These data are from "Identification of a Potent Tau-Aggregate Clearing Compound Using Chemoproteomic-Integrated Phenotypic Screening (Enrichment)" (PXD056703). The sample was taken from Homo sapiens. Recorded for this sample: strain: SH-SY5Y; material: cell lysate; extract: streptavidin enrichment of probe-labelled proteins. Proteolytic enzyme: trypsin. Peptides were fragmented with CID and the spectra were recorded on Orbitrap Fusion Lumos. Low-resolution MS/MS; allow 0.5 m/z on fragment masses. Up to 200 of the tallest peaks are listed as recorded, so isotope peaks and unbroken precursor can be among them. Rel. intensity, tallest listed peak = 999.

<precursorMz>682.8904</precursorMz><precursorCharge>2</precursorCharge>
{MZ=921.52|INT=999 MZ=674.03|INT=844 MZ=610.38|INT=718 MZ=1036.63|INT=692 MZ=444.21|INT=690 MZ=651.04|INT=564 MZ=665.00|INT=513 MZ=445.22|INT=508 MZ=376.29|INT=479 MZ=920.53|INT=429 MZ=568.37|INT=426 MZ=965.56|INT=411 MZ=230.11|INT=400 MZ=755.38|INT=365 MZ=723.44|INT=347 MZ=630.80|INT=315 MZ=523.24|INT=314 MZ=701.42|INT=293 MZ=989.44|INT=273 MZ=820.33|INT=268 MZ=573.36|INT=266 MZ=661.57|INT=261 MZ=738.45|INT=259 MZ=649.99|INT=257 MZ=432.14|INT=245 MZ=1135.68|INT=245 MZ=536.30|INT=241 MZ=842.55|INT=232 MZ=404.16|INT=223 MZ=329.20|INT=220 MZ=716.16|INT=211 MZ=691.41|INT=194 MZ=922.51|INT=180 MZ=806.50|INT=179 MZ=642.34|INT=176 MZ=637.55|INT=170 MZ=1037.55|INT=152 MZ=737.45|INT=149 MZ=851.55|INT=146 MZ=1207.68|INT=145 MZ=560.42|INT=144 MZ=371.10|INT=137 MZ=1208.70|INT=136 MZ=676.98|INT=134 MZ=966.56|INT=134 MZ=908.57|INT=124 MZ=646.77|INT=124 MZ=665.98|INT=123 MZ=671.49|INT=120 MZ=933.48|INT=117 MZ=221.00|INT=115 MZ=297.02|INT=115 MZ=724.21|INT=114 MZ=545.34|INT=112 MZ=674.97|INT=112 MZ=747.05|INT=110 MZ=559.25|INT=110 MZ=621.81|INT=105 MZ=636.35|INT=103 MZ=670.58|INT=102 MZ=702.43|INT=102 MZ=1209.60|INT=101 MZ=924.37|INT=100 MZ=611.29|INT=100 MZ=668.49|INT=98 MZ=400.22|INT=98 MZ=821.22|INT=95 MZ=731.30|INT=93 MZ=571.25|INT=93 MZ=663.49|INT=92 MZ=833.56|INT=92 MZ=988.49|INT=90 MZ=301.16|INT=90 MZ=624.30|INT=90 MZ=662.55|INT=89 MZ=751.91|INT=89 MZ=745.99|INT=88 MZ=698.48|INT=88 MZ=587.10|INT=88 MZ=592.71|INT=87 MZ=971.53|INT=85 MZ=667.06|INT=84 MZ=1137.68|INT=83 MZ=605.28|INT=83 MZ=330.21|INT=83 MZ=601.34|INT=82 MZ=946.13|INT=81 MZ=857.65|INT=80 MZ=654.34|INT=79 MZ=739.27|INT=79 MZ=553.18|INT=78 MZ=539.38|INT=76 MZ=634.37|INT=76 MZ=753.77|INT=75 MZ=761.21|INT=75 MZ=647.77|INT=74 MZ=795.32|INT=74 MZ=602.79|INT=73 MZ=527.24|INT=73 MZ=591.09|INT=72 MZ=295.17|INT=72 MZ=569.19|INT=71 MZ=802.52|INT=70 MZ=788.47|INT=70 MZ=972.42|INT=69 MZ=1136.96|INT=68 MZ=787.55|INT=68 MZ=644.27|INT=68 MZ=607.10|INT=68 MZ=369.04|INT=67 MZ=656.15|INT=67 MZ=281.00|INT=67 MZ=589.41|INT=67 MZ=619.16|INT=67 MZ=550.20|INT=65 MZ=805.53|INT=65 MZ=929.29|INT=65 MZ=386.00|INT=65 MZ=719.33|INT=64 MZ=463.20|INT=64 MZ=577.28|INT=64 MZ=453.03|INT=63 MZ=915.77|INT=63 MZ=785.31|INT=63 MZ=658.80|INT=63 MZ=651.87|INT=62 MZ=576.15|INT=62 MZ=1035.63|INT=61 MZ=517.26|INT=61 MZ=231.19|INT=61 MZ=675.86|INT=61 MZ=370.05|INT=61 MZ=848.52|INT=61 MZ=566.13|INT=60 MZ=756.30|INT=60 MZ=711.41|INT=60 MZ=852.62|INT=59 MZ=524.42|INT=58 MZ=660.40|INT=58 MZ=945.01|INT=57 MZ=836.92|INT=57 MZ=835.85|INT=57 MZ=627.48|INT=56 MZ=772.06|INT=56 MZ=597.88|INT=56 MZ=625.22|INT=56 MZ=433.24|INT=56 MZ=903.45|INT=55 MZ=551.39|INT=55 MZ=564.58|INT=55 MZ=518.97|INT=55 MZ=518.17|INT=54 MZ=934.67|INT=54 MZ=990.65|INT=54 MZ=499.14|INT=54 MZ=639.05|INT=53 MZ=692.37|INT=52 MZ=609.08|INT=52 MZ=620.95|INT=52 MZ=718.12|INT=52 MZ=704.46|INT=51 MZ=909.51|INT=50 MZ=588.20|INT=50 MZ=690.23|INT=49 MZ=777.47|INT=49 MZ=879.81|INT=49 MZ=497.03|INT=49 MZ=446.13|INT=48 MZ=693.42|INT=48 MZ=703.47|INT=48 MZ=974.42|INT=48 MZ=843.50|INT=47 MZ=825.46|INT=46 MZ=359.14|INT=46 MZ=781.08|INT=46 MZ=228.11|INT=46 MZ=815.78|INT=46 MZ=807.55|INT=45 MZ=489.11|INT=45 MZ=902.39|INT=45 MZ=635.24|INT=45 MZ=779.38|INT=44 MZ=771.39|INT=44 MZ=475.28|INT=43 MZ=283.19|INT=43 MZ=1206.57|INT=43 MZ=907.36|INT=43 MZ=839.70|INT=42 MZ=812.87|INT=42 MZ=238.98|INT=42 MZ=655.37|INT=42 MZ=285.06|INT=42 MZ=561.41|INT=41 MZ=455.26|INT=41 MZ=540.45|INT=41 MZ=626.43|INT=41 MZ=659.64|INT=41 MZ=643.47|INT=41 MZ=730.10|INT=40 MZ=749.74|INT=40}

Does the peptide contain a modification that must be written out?
Yes, this peptide has a TMT 6/10/11-plex tag on K11.

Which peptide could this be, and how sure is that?
TQVAGGQLSFK[+229.1629]
Estimated probability: 99%

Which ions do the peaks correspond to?
230.11,b(2)
301.16,a(3)
329.20,b(3)
376.29,y(1)
400.22,b(4)
523.24,y(2)
524.42,y(2) iso1
568.37,y(9)(2+)
610.38,y(3)
611.29,y(3) iso1
624.30,b(7)-H2O
642.34,b(7)
643.47,b(7) iso1
674.03,parent-H2O(2+)
723.44,y(4)
737.45,b(8)-H2O
755.38,b(8)
756.30,b(8) iso1
851.55,y(5)
852.62,y(5) iso1
908.57,y(6)
909.51,y(6) iso1
965.56,y(7)
966.56,y(7) iso1
971.53,b(10)-H2O
989.44,b(10)
1036.63,y(8)
1037.55,y(8) iso1
1135.68,y(9)

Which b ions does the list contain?
b2, b3, b4, b7, b8 and b10.

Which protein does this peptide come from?
Ran GTPase-activating protein 1 (RANGAP1, P46060), residues 16 to 26.